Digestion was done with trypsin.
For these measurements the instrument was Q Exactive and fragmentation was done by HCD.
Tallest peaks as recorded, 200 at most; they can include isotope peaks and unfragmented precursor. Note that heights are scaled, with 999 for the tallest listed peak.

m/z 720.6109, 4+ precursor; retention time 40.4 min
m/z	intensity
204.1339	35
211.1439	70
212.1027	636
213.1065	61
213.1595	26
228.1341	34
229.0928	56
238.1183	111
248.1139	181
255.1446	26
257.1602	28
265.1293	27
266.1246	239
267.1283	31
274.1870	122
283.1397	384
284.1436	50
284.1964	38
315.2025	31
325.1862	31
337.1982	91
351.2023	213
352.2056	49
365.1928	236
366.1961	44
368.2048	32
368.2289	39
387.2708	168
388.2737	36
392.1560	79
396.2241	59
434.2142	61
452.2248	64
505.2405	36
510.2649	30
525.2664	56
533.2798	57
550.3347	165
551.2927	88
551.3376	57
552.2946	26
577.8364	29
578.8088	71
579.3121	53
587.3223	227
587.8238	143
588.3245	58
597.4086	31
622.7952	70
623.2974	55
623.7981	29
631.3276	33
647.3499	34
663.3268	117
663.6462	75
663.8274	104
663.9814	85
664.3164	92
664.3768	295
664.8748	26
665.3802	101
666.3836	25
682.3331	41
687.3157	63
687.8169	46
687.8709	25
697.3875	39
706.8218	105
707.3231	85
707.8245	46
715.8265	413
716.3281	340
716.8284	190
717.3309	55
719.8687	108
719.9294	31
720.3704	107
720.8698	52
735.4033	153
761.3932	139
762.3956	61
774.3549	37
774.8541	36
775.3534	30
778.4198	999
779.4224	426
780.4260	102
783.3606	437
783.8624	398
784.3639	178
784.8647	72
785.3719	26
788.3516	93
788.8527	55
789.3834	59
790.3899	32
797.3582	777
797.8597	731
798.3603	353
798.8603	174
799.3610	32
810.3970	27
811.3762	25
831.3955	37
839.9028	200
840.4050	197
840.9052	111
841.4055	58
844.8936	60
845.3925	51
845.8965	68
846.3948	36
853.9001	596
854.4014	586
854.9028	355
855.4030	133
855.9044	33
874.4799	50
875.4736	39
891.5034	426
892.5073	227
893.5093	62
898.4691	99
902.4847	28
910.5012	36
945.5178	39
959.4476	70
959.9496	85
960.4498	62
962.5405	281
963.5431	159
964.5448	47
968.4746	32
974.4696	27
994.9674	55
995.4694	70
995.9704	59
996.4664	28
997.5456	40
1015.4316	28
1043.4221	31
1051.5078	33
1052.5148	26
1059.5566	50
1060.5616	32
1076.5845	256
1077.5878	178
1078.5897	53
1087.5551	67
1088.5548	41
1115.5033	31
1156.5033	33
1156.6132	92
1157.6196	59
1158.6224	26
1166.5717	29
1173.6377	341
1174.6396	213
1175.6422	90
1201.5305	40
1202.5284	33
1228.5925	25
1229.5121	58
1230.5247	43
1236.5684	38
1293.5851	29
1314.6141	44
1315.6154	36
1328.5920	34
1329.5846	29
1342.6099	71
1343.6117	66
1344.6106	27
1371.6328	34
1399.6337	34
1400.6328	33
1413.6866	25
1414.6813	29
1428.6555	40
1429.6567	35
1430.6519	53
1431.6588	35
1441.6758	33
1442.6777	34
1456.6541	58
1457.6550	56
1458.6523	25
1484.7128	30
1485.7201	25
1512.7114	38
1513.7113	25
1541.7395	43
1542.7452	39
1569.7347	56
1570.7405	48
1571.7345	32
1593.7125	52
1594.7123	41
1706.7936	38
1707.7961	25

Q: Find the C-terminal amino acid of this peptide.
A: That is arginine (R).

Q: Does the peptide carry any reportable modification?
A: No, none to report.

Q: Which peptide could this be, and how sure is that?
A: HGAVSVMQYRDEGYLPNALNNYLVR
Match probability: 99%

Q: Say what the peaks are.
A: 274.1870 (y2) | 387.2708 (y3) | 550.3347 (y4) | 664.3768 (y5) | 778.4198 (y6) | 891.5034 (y7) | 962.5405 (y8) | 1076.5845 (y9) | 1173.6377 (y10) | 587.3223 (y10++) | 266.1246 (b3) | 365.1928 (b4) | 452.2248 (b5) | 551.2927 (b6) | 682.3331 (b7) | 810.3970 (b8) | 622.7952 (b11++) | 687.3157 (b12++) | 1430.6519 (b13) | 715.8265 (b13++) | 1593.7125 (b14) | 797.3582 (b14++) | 1706.7936 (b15) | 853.9001 (b15++) | 959.4476 (b17++) | 994.9674 (b18++) | 663.6462 (b18+++) | 1051.5078 (b19++) | 257.1602 (y2-NH3) | 647.3499 (y5-NH3) | 761.3932 (y6-NH3) | 874.4799 (y7-NH3) | 945.5178 (y8-NH3) | 1059.5566 (y9-NH3) | 1156.6132 (y10-NH3) | 578.8088 (y10-NH3++) | 248.1139 (b3-H2O) | 434.2142 (b5-H2O) | 533.2798 (b6-H2O) | 706.8218 (b13-H2O++) | 788.3516 (b14-H2O++) | 844.8936 (b15-H2O++) | 337.1982 (a4) | 211.1439 (internal LP) | 212.1027 (internal PN) | 213.1595 (internal LV) | 228.1341 (internal LN) | 229.0928 (internal NN) | 283.1397 (internal PNA) | 325.1862 (internal LPN) | 392.1560 (internal NNY) | 396.2241 (internal LPNA) | 505.2405 (internal LNNY) | 510.2649 (internal PNALN) | 213.1065 (internal PN 13C) | 267.1283 (b3 13C) | 284.1436 (internal PNA 13C) | 366.1961 (b4 13C) | 388.2737 (y3 13C) | 551.3376 (y4 13C) | 552.2946 (b6 13C) | 579.3121 (y10-NH3++ 13C) | 587.8238 (y10++ 13C) | 588.3245 (y10++ 13C2) | 623.2974 (b11++ 13C) | 623.7981 (b11++ 13C2) | 663.9814 (b18+++ 13C) | 664.3164 (b18+++ 13C2) | 665.3802 (y5 13C) | 666.3836 (y5 13C2) | 687.8169 (b12++ 13C) | 707.3231 (b13-H2O++ 13C) | 707.8245 (b13-H2O++ 13C2) | 716.3281 (b13++ 13C) | 716.8284 (b13++ 13C2) | 717.3309 (b13++ 13C3) | 762.3956 (y6-NH3 13C) | 779.4224 (y6 13C) | 780.4260 (y6 13C2) | 788.8527 (b14-H2O++ 13C) | 797.8597 (b14++ 13C) | 798.3603 (b14++ 13C2) | 798.8603 (b14++ 13C3) | 845.3925 (b15-H2O++ 13C) | 845.8965 (b15-H2O++ 13C2) | 846.3948 (b15-H2O++ 13C3) | 854.4014 (b15++ 13C) | 854.9028 (b15++ 13C2) | 855.4030 (b15++ 13C3) | 892.5073 (y7 13C) | 893.5093 (y7 13C2) | 959.9496 (b17++ 13C) | 960.4498 (b17++ 13C2) | 963.5431 (y8 13C) | 964.5448 (y8 13C2) | 995.4694 (b18++ 13C) | 995.9704 (b18++ 13C2) | 996.4664 (b18++ 13C3) | 1060.5616 (y9-NH3 13C) | 1077.5878 (y9 13C) | 1078.5897 (y9 13C2) | 1157.6196 (y10-NH3 13C) | 1158.6224 (y10-NH3 13C2) | 1174.6396 (y10 13C) | 1175.6422 (y10 13C2) | 1431.6588 (b13 13C) | 1594.7123 (b14 13C) | 1707.7961 (b15 13C)

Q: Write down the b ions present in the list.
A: b3, b4, b5, b6, b7, b8, b11, b12, b13, b14, b15, b17, b18 and b19.

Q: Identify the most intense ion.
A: The peak at m/z 778.4198 is y6: the last 6 residues (NNYLVR), charge 1+.

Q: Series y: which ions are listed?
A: y2, y3, y4, y5, y6, y7, y8, y9 and y10.

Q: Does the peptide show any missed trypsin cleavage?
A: Uncut after R10; total 1.